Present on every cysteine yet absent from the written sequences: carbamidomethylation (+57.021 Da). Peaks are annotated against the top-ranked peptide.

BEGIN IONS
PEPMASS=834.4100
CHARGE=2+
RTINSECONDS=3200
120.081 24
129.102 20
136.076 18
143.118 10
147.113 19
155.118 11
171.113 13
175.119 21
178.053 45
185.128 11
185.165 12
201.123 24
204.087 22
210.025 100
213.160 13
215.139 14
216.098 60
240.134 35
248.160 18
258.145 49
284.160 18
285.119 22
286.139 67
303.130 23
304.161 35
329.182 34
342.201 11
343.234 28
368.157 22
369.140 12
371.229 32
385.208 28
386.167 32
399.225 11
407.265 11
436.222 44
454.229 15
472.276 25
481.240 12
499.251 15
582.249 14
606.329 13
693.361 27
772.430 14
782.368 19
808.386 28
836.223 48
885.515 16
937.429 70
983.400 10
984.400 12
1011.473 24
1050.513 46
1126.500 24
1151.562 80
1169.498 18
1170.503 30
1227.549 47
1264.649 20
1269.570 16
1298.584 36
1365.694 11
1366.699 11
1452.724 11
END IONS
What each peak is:
147.113: y1 +K
248.160: y2 +T
436.222: y4 +GM
606.329: y6 +GI
693.361: y7 +S
808.386: y8 +D
937.429: y9 +E
1050.513: y10 +I
1151.562: y11 +T
1264.649: y12 +L
1365.694: y13 +T
1452.724: y14 +S
216.098: b2 +TN
303.130: b3 +S
129.102: y1-H2O
285.119: b3-H2O
386.167: b4-H2O
499.251: b5-H2O
240.134: SGI-H2O internal
258.145: SGI internal
1366.699: y13 isotope
Top candidate: TNSTLTIEDSGIGMTK
Confidence: 0.99
Other candidates: none close
PTMs: none | Molecular formula: C68H118N18O28S | Intensity explained: 39% | Backbone bonds with an ion: 12 of 15 | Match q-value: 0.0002 | Precursor neutral mass: 1666.805 Da | Stretches of unproven order: T1-N2, G11-I12, G13-M14

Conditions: Digestion enzyme: trypsin. Acquisition: HCD on Q Exactive.